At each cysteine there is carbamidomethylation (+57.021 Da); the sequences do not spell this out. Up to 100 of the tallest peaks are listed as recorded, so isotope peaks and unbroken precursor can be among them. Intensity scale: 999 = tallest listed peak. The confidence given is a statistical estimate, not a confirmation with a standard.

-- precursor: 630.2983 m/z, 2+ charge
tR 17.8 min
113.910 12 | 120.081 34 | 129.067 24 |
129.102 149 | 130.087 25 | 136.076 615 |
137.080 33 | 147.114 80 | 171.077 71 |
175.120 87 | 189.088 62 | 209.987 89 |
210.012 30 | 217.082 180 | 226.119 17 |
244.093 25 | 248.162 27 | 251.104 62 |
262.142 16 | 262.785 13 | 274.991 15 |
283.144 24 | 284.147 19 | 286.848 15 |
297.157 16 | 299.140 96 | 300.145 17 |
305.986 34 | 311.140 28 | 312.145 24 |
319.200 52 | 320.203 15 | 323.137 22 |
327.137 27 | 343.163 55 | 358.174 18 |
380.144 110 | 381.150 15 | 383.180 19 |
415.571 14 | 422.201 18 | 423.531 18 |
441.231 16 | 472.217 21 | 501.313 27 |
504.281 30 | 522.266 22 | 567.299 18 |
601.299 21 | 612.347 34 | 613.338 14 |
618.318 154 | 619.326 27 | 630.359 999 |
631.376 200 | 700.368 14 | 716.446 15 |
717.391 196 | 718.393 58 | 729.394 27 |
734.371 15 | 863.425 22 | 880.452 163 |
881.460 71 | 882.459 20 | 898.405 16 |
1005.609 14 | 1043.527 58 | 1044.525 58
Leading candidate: TDYYVNNKDK, confident, 99%
Chemical formula: C55H82N14O20 | Calculated mass: 1258.5830 Da | Precursor mass error: -0.7 ppm | Matched intensity: 51% | Cleavages seen: 7 of 9 | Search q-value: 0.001 | Organism: Clostridioides difficile | Cleavage: one end was not made by the enzyme
Peak labels: 129.102 -> y1-H2O, 130.087 -> y1-NH3, 136.076 -> imm(Y), 137.080 -> imm(Y)+i, 147.114 -> y1, 189.088 -> a2, 217.082 -> b2, 262.142 -> y2, 299.140 -> int. YY-CO, 300.145 -> int. YY-CO+i, 327.137 -> int. YY, 358.174 -> int. NKD, 380.144 -> b3, 381.150 -> b3+i, 472.217 -> int. NNKD, 504.281 -> y4, 522.266 -> y8^2, 601.299 -> y5-NH3, 618.318 -> y5, 619.326 -> y5+i, 700.368 -> y6-NH3, 717.391 -> y6, 718.393 -> y6+i, 863.425 -> y7-NH3, 880.452 -> y7, 881.460 -> y7+i, 882.459 -> y7+2i, 1043.527 -> y8, 1044.525 -> y8+i

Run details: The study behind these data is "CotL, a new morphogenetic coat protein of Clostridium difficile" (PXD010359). Organism(s): Clostridioides difficile 630. Recorded for this sample: strain: 630; material: spores; extract: total spore proteins, urea 8 M. Digestion of the proteins employed trypsin. The peptide ions were fragmented by HCD; the mass spectrometer was Q Exactive HF.